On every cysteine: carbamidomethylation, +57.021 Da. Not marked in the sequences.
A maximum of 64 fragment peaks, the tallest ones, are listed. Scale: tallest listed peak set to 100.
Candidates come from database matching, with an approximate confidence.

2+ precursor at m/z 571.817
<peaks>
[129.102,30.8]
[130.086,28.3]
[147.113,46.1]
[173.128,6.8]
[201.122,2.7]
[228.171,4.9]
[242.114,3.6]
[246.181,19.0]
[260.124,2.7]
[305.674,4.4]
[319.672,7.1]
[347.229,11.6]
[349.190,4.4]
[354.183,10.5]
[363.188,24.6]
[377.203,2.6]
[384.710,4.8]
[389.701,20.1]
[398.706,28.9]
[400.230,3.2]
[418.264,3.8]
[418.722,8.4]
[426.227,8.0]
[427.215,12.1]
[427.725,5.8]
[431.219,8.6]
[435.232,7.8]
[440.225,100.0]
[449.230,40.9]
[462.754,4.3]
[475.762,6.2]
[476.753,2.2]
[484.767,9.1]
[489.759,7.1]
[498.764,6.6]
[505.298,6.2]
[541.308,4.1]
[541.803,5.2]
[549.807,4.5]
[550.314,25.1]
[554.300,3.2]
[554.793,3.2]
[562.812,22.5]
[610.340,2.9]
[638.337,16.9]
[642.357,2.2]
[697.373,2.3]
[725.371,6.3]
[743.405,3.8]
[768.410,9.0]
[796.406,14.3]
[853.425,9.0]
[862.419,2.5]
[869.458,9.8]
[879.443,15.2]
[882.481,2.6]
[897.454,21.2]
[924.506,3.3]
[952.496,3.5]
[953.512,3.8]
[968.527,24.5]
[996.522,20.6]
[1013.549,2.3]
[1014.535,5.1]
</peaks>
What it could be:
1. (+43.01)-SIRTHSATVK (0.85)
2. none of these (0.15)
Formula: C47H83N17O16
Cleavages seen: 7 of 9
Matched peaks: y1-H2O (129.102), y1-NH3 (130.086), y1 (147.113), TV-CO internal (173.128), TV internal (201.122), y2-H2O (228.171), SAT-H2O internal (242.114), y2 (246.181), SAT internal (260.124), b5^2 (319.672), y3 (347.229), b6-H2O^2 (354.183), b6^2 (363.188), b7-H2O^2 (389.701), b7^2 (398.706), b3 (400.230), y4 (418.264), b8-H2O^2 (440.225), b8^2 (449.230), b9-H2O^2 (489.759), b9^2 (498.764), y5 (505.298), precursor-H2O^2 (562.812), a5 (610.340), b5 (638.337), y6 (642.357), a6 (697.373), b6 (725.371), y7 (743.405), a7 (768.410), b7 (796.406), a8 (869.458), b8-H2O (879.443), y8-NH3 (882.481), b8 (897.454), a9 (968.527), b9 (996.522)

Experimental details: Peptides were generated by digestion with trypsin. The measurements used Orbitrap Exploris 480 as the mass spectrometer and HCD for fragmentation.